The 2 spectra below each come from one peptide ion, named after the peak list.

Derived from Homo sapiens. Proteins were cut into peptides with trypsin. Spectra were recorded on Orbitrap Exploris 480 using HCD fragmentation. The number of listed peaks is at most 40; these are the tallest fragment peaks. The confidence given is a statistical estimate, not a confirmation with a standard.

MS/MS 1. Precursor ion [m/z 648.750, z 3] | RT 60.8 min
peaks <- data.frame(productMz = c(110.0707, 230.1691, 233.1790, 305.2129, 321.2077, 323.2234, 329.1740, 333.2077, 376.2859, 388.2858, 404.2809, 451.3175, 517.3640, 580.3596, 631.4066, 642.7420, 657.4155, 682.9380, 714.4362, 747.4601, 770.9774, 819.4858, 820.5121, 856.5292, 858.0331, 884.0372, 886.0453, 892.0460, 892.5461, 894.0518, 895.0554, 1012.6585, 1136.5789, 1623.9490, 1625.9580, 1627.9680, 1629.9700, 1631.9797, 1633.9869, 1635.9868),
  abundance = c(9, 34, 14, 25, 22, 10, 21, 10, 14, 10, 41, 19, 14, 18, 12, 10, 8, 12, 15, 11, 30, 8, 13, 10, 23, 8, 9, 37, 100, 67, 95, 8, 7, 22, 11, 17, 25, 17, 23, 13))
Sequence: (tmtpro)-VLNTSLK(tmtpro)EK(tmtpro)
Reliability: 0.99
Other possibilities: n/a
Calculated mass: 1943.2237 Da | Source protein: Gamma-interferon-inducible protein 16 (IFI16, Q16666) | Neutral mass: 1943.228 Da
Ion assignments:
* 404.28 = b1+
* 770.98 = y8++
* 305.21 = cleaved tag
* 451.32 = y1+
* 580.36 = y2+
* 714.44 = y7++
* 376.29 = a1+
* 517.36 = b2+
* 631.41 = b3+
* 682.94 = b7++
* 747.46 = b8++
* 642.74 = prec-H2O+++
* 1012.66 = y3+
* 657.42 = y6++
* 819.49 = b5+

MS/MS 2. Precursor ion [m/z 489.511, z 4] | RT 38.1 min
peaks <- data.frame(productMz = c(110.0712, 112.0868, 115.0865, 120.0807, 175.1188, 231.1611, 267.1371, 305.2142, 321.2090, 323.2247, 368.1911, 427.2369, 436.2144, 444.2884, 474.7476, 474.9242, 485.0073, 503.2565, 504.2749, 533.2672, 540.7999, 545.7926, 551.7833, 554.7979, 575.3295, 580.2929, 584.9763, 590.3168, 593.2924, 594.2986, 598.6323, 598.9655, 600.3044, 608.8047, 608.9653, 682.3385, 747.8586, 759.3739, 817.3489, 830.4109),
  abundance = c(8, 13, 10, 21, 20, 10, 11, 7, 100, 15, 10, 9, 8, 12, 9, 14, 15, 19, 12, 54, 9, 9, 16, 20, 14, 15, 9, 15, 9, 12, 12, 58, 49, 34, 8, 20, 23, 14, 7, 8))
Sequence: (tmtpro)-RMFGGPGTASRPSSSR
Reliability: 0.99
Other possibilities: n/a
Calculated mass: 1954.0128 Da | Source protein: Vimentin (VIM, P08670) | Neutral mass: 1954.015 Da
Ion assignments:
* 533.27 = y5+
* 608.80 = y13++
* 747.86 = y15++
* 120.08 = immonium F
* 682.34 = y14++
* 175.12 = y1+
* 554.80 = b8++
* 503.26 = y10++
* 551.78 = y11++
* 580.29 = y12++
* 485.01 = prec-H2O++++
* 590.32 = b9++
* 474.92 = b11+++
* 575.33 = b2-NH3+
* 759.37 = y7-NH3+
* 112.09 = immonium R-NH3
* 504.27 = b7++
* 267.14 = y5++
* 368.19 = y11+++
* 231.16 = b1++
* 474.75 = y9++
* 545.79 = b8-H2O++
* 427.24 = b5++
* 830.41 = y8-NH3+
* 436.21 = y4+
* 305.21 = cleaved tag